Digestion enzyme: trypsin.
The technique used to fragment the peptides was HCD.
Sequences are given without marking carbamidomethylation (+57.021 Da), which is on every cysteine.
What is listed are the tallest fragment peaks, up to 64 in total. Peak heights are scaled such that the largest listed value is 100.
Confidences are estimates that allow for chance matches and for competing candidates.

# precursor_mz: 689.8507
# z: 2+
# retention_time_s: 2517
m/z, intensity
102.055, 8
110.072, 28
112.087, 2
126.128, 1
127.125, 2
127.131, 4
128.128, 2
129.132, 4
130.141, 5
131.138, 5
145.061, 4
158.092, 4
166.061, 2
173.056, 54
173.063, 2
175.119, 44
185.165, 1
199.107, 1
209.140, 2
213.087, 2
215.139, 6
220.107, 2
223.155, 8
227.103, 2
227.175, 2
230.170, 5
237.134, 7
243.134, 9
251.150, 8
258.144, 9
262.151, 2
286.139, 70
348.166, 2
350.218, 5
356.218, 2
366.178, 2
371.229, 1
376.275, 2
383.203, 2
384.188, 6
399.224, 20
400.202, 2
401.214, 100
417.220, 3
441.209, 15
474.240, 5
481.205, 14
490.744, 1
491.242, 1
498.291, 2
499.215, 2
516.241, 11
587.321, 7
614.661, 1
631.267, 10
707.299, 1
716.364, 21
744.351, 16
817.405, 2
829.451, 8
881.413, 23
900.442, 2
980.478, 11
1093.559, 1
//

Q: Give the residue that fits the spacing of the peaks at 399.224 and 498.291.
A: The residue matching the gap of 99.067 is valine (V), residue mass 99.068.

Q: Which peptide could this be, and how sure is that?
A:
1. [Carbamyl]-ELLVHLDDPER (prob. 99%)

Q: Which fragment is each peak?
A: 102.055 [immonium E], 110.072 [immonium H], 112.087 [immonium R-NH3], 145.061 [a1], 158.092 [y1-NH3], 173.056 [b1], 175.119 [y1], 199.107 [PE-CO internal], 209.140 [VH-CO internal], 213.087 [DP internal], 223.155 [HL-CO internal], 227.103 [PE internal], 227.175 [LL internal], 237.134 [VH internal], 251.150 [HL internal], 258.144 [a2], 286.139 [b2], 350.218 [LVH internal], 366.178 [HLD internal], 371.229 [a3], 383.203 [y3-H2O], 384.188 [y3-NH3], 399.224 [b3], 401.214 [y3], 441.209 [y7++], 481.205 [HLDD internal], 490.744 [y8++], 491.242 [y8++ isotope], 498.291 [b4], 499.215 [y4-NH3], 516.241 [y4], 631.267 [y5], 744.351 [y6], 881.413 [y7], 980.478 [y8], 1093.559 [y9]

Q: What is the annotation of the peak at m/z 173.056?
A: m/z 173.056 represents b1, namely the first residue (E), charge 1+.